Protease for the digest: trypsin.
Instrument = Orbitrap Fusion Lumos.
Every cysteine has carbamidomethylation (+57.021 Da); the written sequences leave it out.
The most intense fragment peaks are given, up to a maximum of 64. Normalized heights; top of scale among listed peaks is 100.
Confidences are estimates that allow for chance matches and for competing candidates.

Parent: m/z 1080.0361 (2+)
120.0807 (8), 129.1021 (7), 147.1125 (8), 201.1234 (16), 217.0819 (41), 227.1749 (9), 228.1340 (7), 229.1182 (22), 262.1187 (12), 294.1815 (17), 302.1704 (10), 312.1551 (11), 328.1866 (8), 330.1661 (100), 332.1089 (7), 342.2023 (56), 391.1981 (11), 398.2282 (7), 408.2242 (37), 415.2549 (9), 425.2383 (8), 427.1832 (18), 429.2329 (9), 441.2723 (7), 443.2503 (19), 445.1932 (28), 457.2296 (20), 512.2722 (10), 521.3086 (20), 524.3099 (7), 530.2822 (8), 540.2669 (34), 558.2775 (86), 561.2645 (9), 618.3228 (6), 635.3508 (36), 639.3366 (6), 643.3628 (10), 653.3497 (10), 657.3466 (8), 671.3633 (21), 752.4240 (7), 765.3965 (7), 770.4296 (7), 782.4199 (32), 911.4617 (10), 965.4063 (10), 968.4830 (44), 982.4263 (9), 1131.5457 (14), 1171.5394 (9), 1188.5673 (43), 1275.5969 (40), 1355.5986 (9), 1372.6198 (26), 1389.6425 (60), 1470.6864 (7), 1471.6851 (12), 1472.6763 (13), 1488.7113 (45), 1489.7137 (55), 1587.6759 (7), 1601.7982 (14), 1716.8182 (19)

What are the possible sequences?
TDLLDIVNSGYGEFNLNFK
Match probability: 0.99

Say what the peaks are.
120.0807: imm(F)
129.1021: y1-H2O
147.1125: y1
201.1234: internal DL-CO
217.0819: b2
227.1749: internal LL
228.1340: internal NL
229.1182: internal DL
262.1187: internal FN
294.1815: y2
302.1704: a3
312.1551: b3-H2O
328.1866: internal DIV
330.1661: b3
342.2023: internal DLL
391.1981: y3-NH3
408.2242: y3
415.2549: a4
425.2383: b4-H2O
441.2723: internal LDIV
443.2503: b4
457.2296: internal DLLD
521.3086: y4
530.2822: a5
540.2669: b5-H2O
558.2775: b5
618.3228: y5-NH3
635.3508: y5
643.3628: a6
653.3497: b6-H2O
671.3633: b6
752.4240: b7-H2O
765.3965: y6-NH3
770.4296: b7
782.4199: y6
911.4617: y7
968.4830: y8
1131.5457: y9
1171.5394: y10-NH3
1188.5673: y10
1275.5969: y11
1372.6198: y12-NH3
1389.6425: y12
1471.6851: y13-NH3
1472.6763: y13-NH3 isotope
1488.7113: y13
1489.7137: y13 isotope
1601.7982: y14
1716.8182: y15

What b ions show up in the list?
b2, b3, b4, b5, b6 and b7.